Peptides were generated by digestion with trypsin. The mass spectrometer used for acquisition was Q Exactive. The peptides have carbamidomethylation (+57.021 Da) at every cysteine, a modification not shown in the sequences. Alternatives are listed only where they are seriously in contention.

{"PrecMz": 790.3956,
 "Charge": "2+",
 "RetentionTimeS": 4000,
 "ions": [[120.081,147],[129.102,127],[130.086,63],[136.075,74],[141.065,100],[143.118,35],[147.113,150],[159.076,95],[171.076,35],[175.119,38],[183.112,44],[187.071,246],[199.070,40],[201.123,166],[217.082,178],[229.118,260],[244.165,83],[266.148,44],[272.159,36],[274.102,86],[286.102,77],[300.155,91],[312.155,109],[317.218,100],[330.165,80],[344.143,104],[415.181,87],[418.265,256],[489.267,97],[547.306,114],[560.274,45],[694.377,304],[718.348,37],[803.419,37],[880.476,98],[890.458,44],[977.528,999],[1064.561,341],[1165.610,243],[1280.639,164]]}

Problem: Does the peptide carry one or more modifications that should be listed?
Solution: No modifications to list.

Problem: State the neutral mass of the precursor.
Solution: 1578.777 Da; that is (m/z − 1.00728) times 2.

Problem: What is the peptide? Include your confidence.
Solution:
  ADLDTSPSVFETGIK, near certain, 99%

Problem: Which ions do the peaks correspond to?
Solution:
m/z 120.081: Imm-F
m/z 129.102: y1-H2O
m/z 130.086: y1-NH3
m/z 147.113: y1
m/z 159.076: a2
m/z 187.071: b2
m/z 199.070: internal-DT-H2O
m/z 201.123: internal-DL-CO
m/z 217.082: internal-DT
m/z 229.118: internal-DL
m/z 272.159: a3
m/z 300.155: b3
m/z 312.155: internal-LDT-H2O
m/z 317.218: y3
m/z 330.165: internal-LDT
m/z 344.143: internal-DLD
m/z 415.181: b4
m/z 418.265: y4
m/z 489.267: y9^2
m/z 547.306: y5
m/z 560.274: internal-PSVFE
m/z 694.377: y6
m/z 880.476: y8
m/z 977.528: y9
m/z 1064.561: y10
m/z 1165.610: y11
m/z 1280.639: y12

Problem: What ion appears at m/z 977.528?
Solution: Peak at m/z 977.528, assigned y9: the last 9 residues (PSVFETGIK), charge 1+.

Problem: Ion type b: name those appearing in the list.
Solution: b2, b3 and b4.